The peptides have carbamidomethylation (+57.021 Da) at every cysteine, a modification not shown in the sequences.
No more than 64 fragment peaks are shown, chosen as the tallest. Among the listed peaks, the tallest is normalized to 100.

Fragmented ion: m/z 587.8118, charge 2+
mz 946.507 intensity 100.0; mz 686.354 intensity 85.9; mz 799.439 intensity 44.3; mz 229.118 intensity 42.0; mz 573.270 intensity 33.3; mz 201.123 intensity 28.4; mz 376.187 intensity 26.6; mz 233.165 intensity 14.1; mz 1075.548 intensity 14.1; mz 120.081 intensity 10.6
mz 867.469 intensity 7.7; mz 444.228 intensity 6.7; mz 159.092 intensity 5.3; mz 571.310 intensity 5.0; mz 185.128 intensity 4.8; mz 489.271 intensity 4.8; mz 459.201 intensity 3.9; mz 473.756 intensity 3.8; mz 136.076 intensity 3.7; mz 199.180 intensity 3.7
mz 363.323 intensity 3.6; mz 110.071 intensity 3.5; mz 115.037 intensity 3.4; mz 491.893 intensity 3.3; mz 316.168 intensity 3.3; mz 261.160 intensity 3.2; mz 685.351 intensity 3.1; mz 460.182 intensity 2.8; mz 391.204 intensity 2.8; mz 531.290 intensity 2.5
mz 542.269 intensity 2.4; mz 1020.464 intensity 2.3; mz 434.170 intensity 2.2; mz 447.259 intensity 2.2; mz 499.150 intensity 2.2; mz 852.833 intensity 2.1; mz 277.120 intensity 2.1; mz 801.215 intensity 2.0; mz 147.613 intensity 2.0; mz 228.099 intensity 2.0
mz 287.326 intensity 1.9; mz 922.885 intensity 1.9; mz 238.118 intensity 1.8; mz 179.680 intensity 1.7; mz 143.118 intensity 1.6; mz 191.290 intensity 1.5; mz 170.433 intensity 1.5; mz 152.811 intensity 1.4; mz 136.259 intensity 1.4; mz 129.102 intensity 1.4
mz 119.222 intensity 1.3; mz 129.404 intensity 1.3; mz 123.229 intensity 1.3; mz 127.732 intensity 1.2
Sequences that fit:
1) VEFILEQMR(+10) - 99%
Modified residues: a heavy SILAC label on R9
Elemental formula: C46[13C]6H85N9[15N]4O15S
Calculated mass: 1173.6091 Da
Precursor error: -0.1 ppm
Intensity explained: 82%
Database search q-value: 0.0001
Protein: 26S proteasome non-ATPase regulatory subunit 12 (PSMD12, O00232)
Ions assigned: 185.128 -> y1+ | 316.168 -> y2+ | 444.228 -> y3+ | 573.270 -> y4+ | 686.354 -> y5+ | 799.439 -> y6+ | 946.507 -> y7+ | 473.756 -> y7++ | 1075.548 -> y8+ | 229.118 -> b2+ | 376.187 -> b3+ | 489.271 -> b4+ | 201.123 -> a2+ | 233.165 -> int. FI-CO | 261.160 -> int. FI | 277.120 -> int. EF | 120.081 -> F immonium

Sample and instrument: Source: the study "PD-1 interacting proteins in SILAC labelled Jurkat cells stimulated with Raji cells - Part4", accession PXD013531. The sample originates from Homo sapiens. Experimental condition: strain: Jurkat T cells with heavy-labelled Raji B cells; material: PD-1-OST affinity-purified complexes from cell lysate; extract: Strep-Tactin affinity purification. Proteins were subjected to digestion with trypsin. Data were collected on Orbitrap Fusion Lumos. The software merged each recognised isotope cluster into one peak at charge 1.